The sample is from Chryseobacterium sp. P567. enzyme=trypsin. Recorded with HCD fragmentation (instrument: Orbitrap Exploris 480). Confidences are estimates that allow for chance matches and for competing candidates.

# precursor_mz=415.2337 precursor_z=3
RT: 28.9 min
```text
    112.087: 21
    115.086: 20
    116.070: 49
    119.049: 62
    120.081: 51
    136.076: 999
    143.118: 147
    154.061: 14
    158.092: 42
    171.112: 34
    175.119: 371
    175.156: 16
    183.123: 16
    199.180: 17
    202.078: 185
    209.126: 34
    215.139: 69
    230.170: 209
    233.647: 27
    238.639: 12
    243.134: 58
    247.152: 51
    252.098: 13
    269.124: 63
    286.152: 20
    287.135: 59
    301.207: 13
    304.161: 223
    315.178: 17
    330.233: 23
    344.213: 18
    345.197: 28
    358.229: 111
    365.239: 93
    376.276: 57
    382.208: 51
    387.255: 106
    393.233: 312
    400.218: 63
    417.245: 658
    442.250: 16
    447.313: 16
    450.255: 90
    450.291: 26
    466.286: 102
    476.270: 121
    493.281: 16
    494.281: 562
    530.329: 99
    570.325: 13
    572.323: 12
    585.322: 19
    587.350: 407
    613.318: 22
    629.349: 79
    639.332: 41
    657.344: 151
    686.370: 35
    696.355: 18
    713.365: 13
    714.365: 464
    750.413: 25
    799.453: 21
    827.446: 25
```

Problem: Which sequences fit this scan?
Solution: (tmt)-YTYGILER
Probability correct: 99%

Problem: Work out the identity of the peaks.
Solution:
| m/z | ion |
|---|---|
| 112.087 | imm(R-17) |
| 136.076 | imm(Y) |
| 143.118 | int GI-28 |
| 158.092 | y1-17 |
| 171.112 | int GI |
| 175.119 | y1 |
| 209.126 | y3^2 |
| 215.139 | int LE-28 |
| 230.170 | cleaved tag |
| 243.134 | int LE |
| 286.152 | y2-18 |
| 287.135 | y2-17 |
| 304.161 | y2 |
| 365.239 | a1 |
| 393.233 | b1 |
| 400.218 | y3-17 |
| 417.245 | y3 |
| 466.286 | a2 |
| 476.270 | b2-18 |
| 494.281 | b2 |
| 530.329 | y4 |
| 570.325 | y5-17 |
| 587.350 | y5 |
| 629.349 | a3 |
| 639.332 | b3-18 |
| 657.344 | b3 |
| 686.370 | a4 |
| 696.355 | b4-18 |
| 714.365 | b4 |
| 750.413 | y6 |
| 799.453 | a5 |
| 827.446 | b5 |

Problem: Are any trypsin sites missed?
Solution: No site was missed.

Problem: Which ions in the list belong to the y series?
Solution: y1, y2, y3, y4, y5 and y6.

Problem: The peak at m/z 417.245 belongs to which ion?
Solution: m/z 417.245 is labelled y3, which refers to the last 3 residues (LER), charge 1+.

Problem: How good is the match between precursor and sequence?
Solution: Since the calculated m/z is 415.2343, the error works out to -1.5 ppm.